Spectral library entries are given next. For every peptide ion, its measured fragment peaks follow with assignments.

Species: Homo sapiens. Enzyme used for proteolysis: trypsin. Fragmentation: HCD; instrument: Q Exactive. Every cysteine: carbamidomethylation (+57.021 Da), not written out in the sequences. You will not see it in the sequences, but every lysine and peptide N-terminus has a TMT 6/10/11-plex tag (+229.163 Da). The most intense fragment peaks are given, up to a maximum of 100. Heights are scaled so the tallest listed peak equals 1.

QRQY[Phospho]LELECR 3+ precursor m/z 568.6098
819.400 <0.19>[y6] 775.352 <0.11> 773.842 <0.20> 734.367 <0.11> 733.858 <0.07> 706.318 <0.41>[y5] 685.341 <0.22>[b8++] 655.548 <0.06>
645.354 <0.07> 625.363 <0.39>[b3-NH3] 620.818 <0.24>[b7++] 606.819 <0.09> 580.837 <0.06> 577.276 <0.30>[y4] 564.276 <0.52>[b6++] 562.604 <0.08>[p-H2O+++]
541.954 <1.00> 535.954 <0.07>[p-H3PO4+++] 524.293 <0.08> 514.334 <0.08>[b2] 511.617 <0.10> 499.755 <0.31>[b5++] 497.303 <0.10>[b2-NH3] 485.757 <0.24>
464.193 <0.10>[y3] 443.213 <0.20>[b4++] 429.214 <0.07> 412.190 <0.06> 358.228 <0.08>[b1] 335.149 <0.80>[y2] 321.698 <0.17>[b3++] 318.122 <0.36>[y2-NH3]
257.669 <0.23>[b2++] 244.075 <0.06> 243.671 <0.07> 230.170 <0.06>[intact tag] 216.042 <0.44>[imm. Y(ph)] 175.119 <0.34>[y1] 158.093 <0.19>[y1-NH3] 136.076 <0.10>[imm. Y]
133.043 <0.20>[imm. C(cam)] 116.071 <0.09> 115.087 <0.07> 113.071 <0.07> 112.087 <0.22>[imm. R-NH3] 110.072 <0.06> 102.055 <0.30>[imm. E] 101.072 <0.07>[imm. Q]
Estimated confidence: 99%

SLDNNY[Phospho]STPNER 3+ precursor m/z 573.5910
1068.418 <0.01> 1058.436 <0.01> 956.352 <0.03> 946.366 <0.06>[y7] 928.354 <0.02>[y7-H2O] 866.396 <0.01> 774.382 <0.03> 773.398 <0.30>[b5]
756.372 <0.17>[b5-NH3] 755.388 <0.03>[b5-H2O] 745.404 <0.10>[a5] 728.378 <0.02> 713.319 <0.01> 703.336 <0.43>[y6] 685.323 <0.02>[y6-H2O] 676.381 <0.01>
667.315 <0.09> 660.340 <0.02> 659.356 <0.32>[b4] 659.310 <0.02> 658.370 <0.04> 642.329 <0.02>[b4-NH3] 641.346 <0.03>[b4-H2O] 631.361 <0.04>[a4]
616.305 <0.15>[y5] 614.335 <0.02> 599.278 <0.02>[y5-NH3] 598.294 <0.02>[y5-H2O] 562.340 <0.05> 553.723 <0.02> 545.313 <0.44>[b3] 544.326 <0.01>
535.208 <0.02> 534.715 <0.01> 526.202 <0.03> 525.101 <0.01> 515.257 <0.61>[y4] 512.204 <0.02> 508.718 <0.05> 507.090 <0.03>
500.205 <0.07> 498.231 <0.14>[y4-NH3] 497.246 <0.01>[y4-H2O] 491.200 <0.02> 486.207 <0.02> 481.202 <0.04> 477.202 <0.02> 473.330 <0.02>
455.225 <0.02> 447.312 <0.04> 430.286 <0.21>[b2] 429.173 <0.01> 418.204 <0.11>[y3] 412.274 <0.01>[b2-H2O] 410.075 <0.04> 402.292 <0.06>[a2]
401.177 <0.06>[y3-NH3] 393.048 <0.02> 384.149 <0.03> 383.167 <0.02> 378.691 <0.02> 358.172 <0.02> 358.079 <0.02>[internal-NY[Phospho]] 341.145 <0.06>[internal-PNE]
341.053 <0.03> 334.162 <0.02> 330.085 <0.03>[internal-NY[Phospho]-CO] 329.690 <0.02> 327.094 <0.01> 317.202 <0.20>[b1] 313.150 <0.01>[internal-TPN] 313.059 <0.03>
304.161 <0.05>[y2] 289.207 <0.03>[a1] 287.135 <0.02>[y2-NH3] 285.063 <0.02> 269.124 <0.02> 258.132 <0.12>[y4++] 249.619 <0.01>[y4-NH3++] 244.093 <0.02>[internal-NE]
234.053 <0.02> 230.170 <0.09>[intact tag] 222.124 <0.01> 216.042 <1.00>[imm. Y(ph)] 212.103 <0.08>[internal-PN] 212.066 <0.02> 187.015 <0.03> 184.108 <0.01>[internal-PN-CO]
176.159 <0.01> 175.119 <0.22>[y1] 171.076 <0.04> 161.092 <0.02> 158.613 <0.03> 158.092 <0.03>[y1-NH3] 136.076 <0.02>[imm. Y] 125.071 <0.02>
118.065 <0.04> 116.071 <0.03> 115.087 <0.02> 112.087 <0.02>[imm. R-NH3]
Estimated confidence: 99%

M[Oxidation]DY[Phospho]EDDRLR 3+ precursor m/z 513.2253
1506.147 <0.05> 915.329 <0.16>[b5-CH4SO] 835.366 <0.04> 671.263 <0.05>[b3-CH4SO] 660.272 <0.04> 658.269 <0.04> 649.762 <0.06> 593.732 <0.06>
581.231 <0.11>[y8++] 558.229 <0.04> 532.274 <0.04> 523.717 <0.06>[y7++] 509.282 <0.05> 495.203 <0.10> 491.891 <0.47>[p-CH4SO+++] 485.887 <0.05>
483.738 <0.05> 465.236 <0.30> 459.231 <0.15> 428.235 <0.23>[b2-CH4SO] 427.280 <0.04>[y3-NH3] 382.739 <0.05> 374.223 <0.11> 364.688 <0.06>
345.743 <0.03> 339.525 <0.12> 337.682 <0.13>[y5++] 313.206 <0.06> 288.203 <0.16>[y2] 280.169 <1.00>[y4++] 262.651 <0.04> 256.238 <0.04>
239.971 <0.06> 230.170 <0.05>[intact tag] 222.655 <0.32>[y3++] 216.042 <0.28>[imm. Y(ph)] 212.122 <0.03> 175.119 <0.31>[y1] 149.081 <0.04> 145.050 <0.04>
136.076 <0.15>[imm. Y] 120.081 <0.05> 116.071 <0.05> 115.087 <0.05> 112.087 <0.05>[imm. R-NH3] 110.072 <0.26> 102.055 <0.20>[imm. E]
Estimated confidence: 99%

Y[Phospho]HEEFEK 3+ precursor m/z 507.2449
868.340 <0.04>[b4] 866.319 <0.04> 781.427 <0.06>[y4] 763.416 <0.04>[y4-H2O] 739.301 <0.10>[b3] 711.308 <0.04>[a3] 652.387 <0.24>[y3] 610.259 <0.35>[b2]
582.264 <0.19>[a2] 505.318 <0.36>[y2] 487.308 <0.11>[y2-H2O] 473.200 <0.18>[b1] 445.203 <0.03>[a1] 434.676 <0.29>[b4++] 420.678 <0.13> 411.672 <0.13>
376.275 <0.40>[y1] 370.154 <0.37>[b3++] 356.156 <0.25> 305.633 <0.49>[b2++] 291.635 <1.00> 249.122 <0.04> 248.181 <0.21> 231.113 <0.04>
230.170 <0.26>[intact tag] 200.092 <0.05> 190.071 <0.05> 188.915 <0.03> 175.118 <0.04> 172.060 <0.11> 162.076 <0.03> 146.045 <0.21>
136.076 <0.09>[imm. Y] 132.065 <0.03> 120.081 <0.37>[imm. F] 114.055 <0.09> 110.072 <0.24>[imm. H] 102.055 <0.91>[imm. E]
Estimated confidence: 99%

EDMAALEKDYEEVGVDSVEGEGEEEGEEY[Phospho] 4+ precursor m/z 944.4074
1961.634 <0.06> 1161.558 <0.07>[b17-H2O++] 1127.547 <0.24> 1020.506 <0.44>[b14++ 13C] 1019.999 <0.27>[b14++] 991.993 <0.28> 991.494 <0.07>[b13++] 977.495 <0.08>
941.959 <0.89>[b12++] 927.958 <0.23> 877.438 <0.43>[b11++] 863.439 <0.16> 860.440 <0.09>[b6] 812.916 <0.06>[b10++] 799.417 <0.06> 747.353 <0.44>[b5]
731.386 <0.81>[b9++] 676.316 <0.26>[b4] 673.872 <0.35>[b8++] 605.279 <0.21>[b3] 595.198 <0.05> 502.121 <0.07>[y3-H2O] 484.167 <0.08> 484.111 <0.22>
474.240 <0.39>[b2] 466.159 <0.06> 445.156 <0.06>[internal-EGEE] 427.145 <0.07> 391.089 <0.36>[y2] 382.122 <0.05> 381.140 <0.05> 373.079 <1.00>[y2-H2O]
359.213 <0.17>[b1] 355.125 <0.07> 331.218 <0.06>[a1] 316.114 <0.26>[internal-EGE] 298.103 <0.34>[internal-EGE-H2O] 284.122 <0.06> 281.077 <0.05> 270.108 <0.06>
262.047 <0.32>[y1] 259.093 <0.14>[internal-EE] 241.082 <0.23>[internal-EE-H2O] 239.163 <0.18> 231.097 <0.07>[internal-EE-CO] 230.170 <0.36>[intact tag] 226.119 <0.05> 216.042 <0.58>[imm. Y(ph)]
201.123 <0.06> 187.071 <0.64>[internal-EG] 169.060 <0.07>[internal-EG-H2O] 159.076 <0.07>[internal-EG-CO] 157.097 <0.05>[internal-VG] 151.060 <0.05> 141.066 <0.07> 136.076 <0.21>[imm. Y]
120.081 <0.05> 110.072 <0.08> 102.055 <0.44>[imm. E]
Estimated confidence: 99%